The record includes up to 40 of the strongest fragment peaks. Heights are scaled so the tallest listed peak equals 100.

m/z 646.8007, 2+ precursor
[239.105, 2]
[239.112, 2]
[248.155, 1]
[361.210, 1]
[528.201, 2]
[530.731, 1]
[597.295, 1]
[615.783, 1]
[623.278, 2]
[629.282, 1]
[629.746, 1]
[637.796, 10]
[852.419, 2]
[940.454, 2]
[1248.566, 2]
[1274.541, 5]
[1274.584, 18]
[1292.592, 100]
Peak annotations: b2 (239.11), b5 (528.20), b6-18 (623.28), precursor-18^2 (637.80), y8 (852.42), precursor (1292.59)
Hits:
- HTDSSITSDTTK (confidence 0.90)
PTMs: none; Chemical formula: C51H85N15O24; Calculated mass: 1291.5892 Da; Cleavages seen: 3 of 11; Source protein: Altered inheritance of mitochondria protein 21 (AIM21, P40563)

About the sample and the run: The specimen is from Saccharomyces cerevisiae. Sample details: strain: BY4741; material: isolated vacuoles; genotype: vps35 deletion; time: stationary phase. The peptides result from digestion with trypsin. MS used: timsTOF Pro.